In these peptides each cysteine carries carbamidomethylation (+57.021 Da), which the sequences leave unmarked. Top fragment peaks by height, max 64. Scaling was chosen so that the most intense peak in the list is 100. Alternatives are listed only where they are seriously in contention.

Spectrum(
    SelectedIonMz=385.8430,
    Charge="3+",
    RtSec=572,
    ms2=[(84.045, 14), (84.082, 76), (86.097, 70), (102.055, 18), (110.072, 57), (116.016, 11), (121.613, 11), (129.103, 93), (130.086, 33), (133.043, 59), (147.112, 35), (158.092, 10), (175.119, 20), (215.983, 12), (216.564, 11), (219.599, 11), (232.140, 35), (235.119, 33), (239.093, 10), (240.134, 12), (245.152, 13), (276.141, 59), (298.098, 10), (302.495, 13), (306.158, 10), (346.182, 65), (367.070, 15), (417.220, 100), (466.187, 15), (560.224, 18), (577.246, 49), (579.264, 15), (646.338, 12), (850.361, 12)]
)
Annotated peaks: 86.097 = imm L/I; 110.072 = imm H; 133.043 = imm C(cam); 158.092 = y(1)-NH3; 175.119 = y(1); 232.140 = y(2); 235.119 = int PH; 298.098 = int HC; 306.158 = b(3); 346.182 = y(3); 417.220 = y(4); 466.187 = b(4); 560.224 = y(5)-NH3; 577.246 = y(5); 579.264 = b(5); 850.361 = y(7)
Likeliest peptide: APHCICANGR (confidence 0.99)
Monoisotopic mass: 1154.5073 Da
Error: -0.1 ppm
Explained intensity: 56%
Bonds covered: 7 of 9
Protein: Alpha-2-macroglobulin (A2M, P01023)
Observed mass: 1154.507 Da
Residues the ladder does not order: A1-H3

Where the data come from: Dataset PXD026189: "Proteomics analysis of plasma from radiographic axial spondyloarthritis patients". The biological source of the sample is Homo sapiens. Conditions of this sample: material: depleted plasma; time: baseline; treatment: none (pre-treatment); clinical group: axial spondyloarthritis, responder. The digesting enzyme was trypsin. The instrument was Q Exactive HF.